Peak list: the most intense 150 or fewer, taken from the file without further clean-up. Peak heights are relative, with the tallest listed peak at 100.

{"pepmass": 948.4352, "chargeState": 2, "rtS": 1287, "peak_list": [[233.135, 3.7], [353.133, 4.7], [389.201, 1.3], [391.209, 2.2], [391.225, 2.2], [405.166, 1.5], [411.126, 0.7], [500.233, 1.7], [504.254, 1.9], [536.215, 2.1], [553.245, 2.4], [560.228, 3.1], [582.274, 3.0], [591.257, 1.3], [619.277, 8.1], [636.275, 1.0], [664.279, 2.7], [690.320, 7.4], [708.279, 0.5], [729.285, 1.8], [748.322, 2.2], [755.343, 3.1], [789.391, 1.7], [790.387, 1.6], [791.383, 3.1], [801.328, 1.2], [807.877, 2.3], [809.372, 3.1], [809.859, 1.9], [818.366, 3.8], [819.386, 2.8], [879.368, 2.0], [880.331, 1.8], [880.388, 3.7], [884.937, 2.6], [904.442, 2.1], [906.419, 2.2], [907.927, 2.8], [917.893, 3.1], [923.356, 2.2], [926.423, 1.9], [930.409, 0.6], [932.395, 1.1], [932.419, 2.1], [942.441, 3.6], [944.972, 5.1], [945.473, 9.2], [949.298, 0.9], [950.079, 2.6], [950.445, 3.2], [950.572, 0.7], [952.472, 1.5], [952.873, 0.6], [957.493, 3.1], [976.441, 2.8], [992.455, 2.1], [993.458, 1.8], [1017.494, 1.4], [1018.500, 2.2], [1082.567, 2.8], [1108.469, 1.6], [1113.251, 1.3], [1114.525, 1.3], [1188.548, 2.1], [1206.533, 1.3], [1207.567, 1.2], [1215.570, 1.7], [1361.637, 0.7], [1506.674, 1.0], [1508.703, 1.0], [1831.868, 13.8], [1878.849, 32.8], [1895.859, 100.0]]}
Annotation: a2 = 233.135, y5 = 504.254, b4 = 536.215, y6 = 619.277, b5 = 664.279, y7 = 690.320, y8 = 789.391, y8 iso1 = 790.387, y15-H2O++ = 809.372, y15-NH3++ = 809.859, y15++ = 818.366, b7 = 879.368, b8 = 992.455, b8 iso1 = 993.458, y10 = 1017.494, y11-NH3 = 1114.525, b10-H2O = 1188.548, b10 = 1206.533, y12-NH3 = 1215.570, b13 = 1506.674, p = 1895.859
Best candidate: M(ox)IQM(ox)QTNLDVADNSGAR [0.99]
Molecular formula: C74H126N24O30S2
Theoretical neutral mass: 1894.8513 Da
Cleavages seen: 10 of 16
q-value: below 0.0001
Taxon: Brucella abortus
Precursor neutral mass: 1894.856 Da
Order taken from the database: M1-I2, Q3-M4, T6-N7, S14-R17

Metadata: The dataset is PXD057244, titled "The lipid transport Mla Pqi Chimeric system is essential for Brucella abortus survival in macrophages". In terms of species, the sample is from Brucella abortus. Conditions of this sample: material: cell lysate; extract: Strep-tag affinity pull-down of MpcA (MagStrep XT beads). The enzyme used for digestion was trypsin. MS/MS acquired on timsTOF Pro.